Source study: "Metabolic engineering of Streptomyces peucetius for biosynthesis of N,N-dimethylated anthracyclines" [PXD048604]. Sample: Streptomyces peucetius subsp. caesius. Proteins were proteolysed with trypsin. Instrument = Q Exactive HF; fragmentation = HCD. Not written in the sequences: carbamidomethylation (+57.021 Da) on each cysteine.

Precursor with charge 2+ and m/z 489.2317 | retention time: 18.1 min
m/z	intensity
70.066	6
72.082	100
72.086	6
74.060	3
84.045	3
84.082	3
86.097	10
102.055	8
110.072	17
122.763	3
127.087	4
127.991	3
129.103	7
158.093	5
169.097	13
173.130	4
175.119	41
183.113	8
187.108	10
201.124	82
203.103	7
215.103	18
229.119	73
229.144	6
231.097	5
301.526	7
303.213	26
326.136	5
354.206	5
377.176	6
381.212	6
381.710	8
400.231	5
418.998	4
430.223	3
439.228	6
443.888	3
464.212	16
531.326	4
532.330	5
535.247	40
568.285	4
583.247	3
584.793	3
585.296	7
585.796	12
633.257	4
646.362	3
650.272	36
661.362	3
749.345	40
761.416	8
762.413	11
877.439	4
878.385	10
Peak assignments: 175.119: y1 +R; 377.176: y3 +SD; 464.212: y4 +S; 535.247: y5 +A; 650.272: y6 +D; 749.345: y7 +V; 878.385: y8 +E; 229.119: b2 +VE; 158.093: y1-NH3; 201.124: a2; 187.108: internal-VD-CO; 215.103: internal-VD; 72.082: Imm-V; 84.045: Imm-E-H2O; 102.055: Imm-E
Candidate sequences:
- VEVDASSDR	99%
Modified residues: none
Formula: C38H64N12O18
Precursor mass error: +2.8 ppm
Backbone bonds with an ion: 7 of 8
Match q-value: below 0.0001